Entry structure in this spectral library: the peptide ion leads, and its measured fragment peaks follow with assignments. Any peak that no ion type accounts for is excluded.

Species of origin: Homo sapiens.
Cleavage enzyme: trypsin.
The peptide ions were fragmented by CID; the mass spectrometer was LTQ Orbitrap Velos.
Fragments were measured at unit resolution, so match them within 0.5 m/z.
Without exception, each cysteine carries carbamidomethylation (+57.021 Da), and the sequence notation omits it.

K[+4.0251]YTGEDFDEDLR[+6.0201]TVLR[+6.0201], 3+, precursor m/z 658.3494
385.43   79 (y6^2)
494.28   8 (y4)
507.27   21 (y8^2 or y12^3)
696.13   14 (y11^2)
731.37   8 (b12-18^2)
769.52   6 (y6)
789.06   39 (y13^2)
839.28   84 (y14^2)
845.50   7 (b7)
866.57   7 (y7-18)
921.14   100 (y15^2)
1204.41   10 (b10)
Probability: 99%